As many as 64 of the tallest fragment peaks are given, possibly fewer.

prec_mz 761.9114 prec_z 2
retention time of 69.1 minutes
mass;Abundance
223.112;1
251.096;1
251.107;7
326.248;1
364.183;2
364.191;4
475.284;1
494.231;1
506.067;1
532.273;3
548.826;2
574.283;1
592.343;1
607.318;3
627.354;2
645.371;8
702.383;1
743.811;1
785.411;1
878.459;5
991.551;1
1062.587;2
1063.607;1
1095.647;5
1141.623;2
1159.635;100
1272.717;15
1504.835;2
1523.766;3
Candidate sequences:
- SYIPALSALIEM(+15.99)AK: high, 99%
Elemental formula: C69H115N15O21S | Calculated monoisotopic mass: 1521.8113 Da | Mass error: -2.0 ppm | Bond coverage: 7 of 13 | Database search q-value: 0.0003 | Neutral mass: 1521.808 Da
Ion assignments:
251.107 b2
364.183 b3
494.231 y4
532.273 b5
607.318 y5
627.354 b6-H2O
645.371 b6
702.383 y6-H2O
785.411 b8-H2O
878.459 y8
991.551 y9
1062.587 y10
1095.647 y11-CH4SO
1141.623 y11-H2O
1159.635 y11
1272.717 y12

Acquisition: Enzymatic digestion was performed using trypsin. The mass spectrometer was timsTOF Pro.